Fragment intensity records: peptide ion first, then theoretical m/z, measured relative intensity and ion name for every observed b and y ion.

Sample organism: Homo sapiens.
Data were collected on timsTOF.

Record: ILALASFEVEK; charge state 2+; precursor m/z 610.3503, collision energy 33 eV
922.488 1000 y8
298.213 645 b3
276.155 602 y2
716.434 484 b7
375.224 477 y3
993.525 473 y9
809.404 465 y7
227.175 457 b2
738.367 340 y6
651.335 281 y5
1106.609 270 y10
845.477 266 b8
504.266 211 y4

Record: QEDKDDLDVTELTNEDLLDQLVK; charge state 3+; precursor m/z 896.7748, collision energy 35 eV
602.351 1000 y5
715.435 942 y6
751.846 648 b13++
644.781 633 b11++
873.389 569 b15++
1186.631 557 y10
701.323 543 b12++
700.885 526 y12++
943.546 485 y8
580.259 441 b10++
1287.679 431 y11
359.265 412 y3
765.406 281 y13++
1165.530 281 b20++
644.343 259 y11++
246.181 258 y2
1288.554 243 b11
930.903 238 b16++
487.324 236 y4
808.868 236 b14++
987.445 224 b17++
1058.464 205 b9
1222.072 203 b21++
1072.589 200 y9
1101.500 189 b19++
593.819 179 y10++
815.930 179 y14++
731.284 156 b6
480.201 144 b8++
1159.511 144 b10
536.798 134 y9++
529.735 128 b9++
1043.987 104 b18++
1400.763 102 y12
1216.108 96 y21++
1271.606 84 b22++
959.395 82 b8
979.520 82 y17++
1630.853 81 y14
828.519 80 y7
865.465 69 y15++
1529.806 63 y13
501.230 61 b4
1094.547 61 y19++
258.108 58 b2
1280.629 58 y22++
1401.638 53 b12
922.978 52 y16++
1502.686 52 b13
373.135 51 b3
616.257 49 b5
844.368 39 b7

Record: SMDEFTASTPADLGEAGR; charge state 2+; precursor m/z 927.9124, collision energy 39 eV
885.442 1000 y9
303.178 549 y3
334.107 528 b3
986.490 523 y10
782.303 502 b7
869.335 431 b8
1073.522 431 y11
711.265 405 b6
489.242 379 y5
1144.559 364 y12
432.220 359 y4
970.382 359 b9
602.326 318 y6
463.149 308 b4
610.218 292 b5
1366.583 267 b13
1392.675 226 y14
1245.607 210 y13
788.390 190 y8
717.353 154 y7

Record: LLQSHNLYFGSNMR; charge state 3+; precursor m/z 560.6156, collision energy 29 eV
711.324 1000 y6
783.878 678 y13++
663.306 625 y11++
806.452 568 b7
356.166 557 y6++
727.336 515 y12++
564.256 508 y5
619.790 413 y10++
227.175 394 b2
874.388 371 y7
969.515 371 b8
347.188 364 b6++
420.202 318 y3
693.368 307 b6
403.730 299 b7++
1101.515 235 y9
987.472 216 y8
306.159 186 y2
507.234 167 y4
1116.584 167 b9
1238.573 167 y10

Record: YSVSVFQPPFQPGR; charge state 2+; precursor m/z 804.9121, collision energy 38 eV
798.426 1000 y7
536.271 706 b5
350.171 446 b3
437.203 431 b4
811.398 397 b7
1280.631 363 b11
926.484 328 y8
457.252 304 y4
908.451 299 b8
329.193 274 y3
701.373 270 y6
683.340 265 b6
1172.621 245 y10
251.103 230 b2
1259.653 201 y11
1073.553 181 y9

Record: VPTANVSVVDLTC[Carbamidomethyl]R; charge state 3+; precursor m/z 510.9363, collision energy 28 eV
664.308 1000 y5
549.281 454 y4
763.377 408 y6
669.357 384 b7
436.197 377 y3
582.325 366 b6
483.256 323 b5
335.150 173 y2
862.445 152 y7
768.425 151 b8
382.192 139 y6++
716.367 117 y13++
982.520 69 b10
369.213 67 b4
298.176 62 b3
1233.626 52 y11
949.477 44 y8
1334.673 42 y12
867.493 34 b9
1095.604 34 b11
1162.589 34 y10

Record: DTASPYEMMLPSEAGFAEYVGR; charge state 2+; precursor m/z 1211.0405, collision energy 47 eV
1098.521 1000 y10
623.315 624 y5
1139.475 624 b10
494.272 518 y4
841.420 461 y7
1026.391 461 b9
895.350 454 b8
1282.606 440 y12
969.479 411 y9
635.267 326 b6
694.352 312 y6
1185.553 305 y11
764.310 220 b7
1395.690 206 y13

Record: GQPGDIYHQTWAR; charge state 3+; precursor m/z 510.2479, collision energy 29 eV
672.328 1000 y11++
623.802 658 y10++
595.291 615 y9++
661.342 348 y5
533.283 336 y4
1189.575 300 y9
399.704 294 y6++
1246.596 285 y10
432.235 249 y3
537.778 242 y8++
246.156 230 y2
961.464 230 y7
481.236 227 y7++
798.401 197 y6

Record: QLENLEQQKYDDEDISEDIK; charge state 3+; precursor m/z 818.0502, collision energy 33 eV
819.409 1000 y7
1041.479 919 y17++
260.197 845 y2
532.243 793 y9++
948.452 707 y8
874.884 672 b14++
927.916 672 y15++
799.365 644 y13++
637.822 632 b10++
242.150 592 b2
556.291 581 b9++
863.394 540 y14++
704.383 466 y6
1063.479 466 y9
1096.977 454 b18++
1106.000 454 y18++
735.336 431 y12++
855.421 385 b7
504.266 333 y4
591.298 316 y5
1178.506 316 y10
984.458 305 y16++
727.362 270 b6
598.320 253 b5
983.479 213 b8
931.426 195 b15++
1341.569 178 y11
817.371 149 b13++

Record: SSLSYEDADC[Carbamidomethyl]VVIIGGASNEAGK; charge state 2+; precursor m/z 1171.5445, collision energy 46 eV
968.384 1000 b9
853.357 982 b8
275.171 883 y3
605.289 793 y6
733.348 748 y8
667.293 712 b6
782.320 685 b7
1016.537 648 y11
790.369 640 y9
676.326 514 y7
1326.552 432 b12
1439.636 423 b13
1115.605 378 y12
1227.483 333 b11
903.453 234 y10

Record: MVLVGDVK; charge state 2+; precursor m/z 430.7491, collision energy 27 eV
630.382 1000 y6
418.230 167 y4
729.451 148 y7
517.298 131 y5
231.116 97 b2
615.317 92 b6
361.208 77 y3
246.181 72 y2
344.200 59 b3

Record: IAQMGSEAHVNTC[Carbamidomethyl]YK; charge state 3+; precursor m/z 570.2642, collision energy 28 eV
633.283 1000 y11++
310.176 826 y2
798.351 826 y14++
496.735 708 y8++
698.803 688 y12++
313.187 667 b3
470.207 667 y3
604.772 639 y10++
762.832 583 y13++
992.462 528 y8
571.254 479 y4
685.297 465 y5
1265.558 347 y11
784.366 292 y6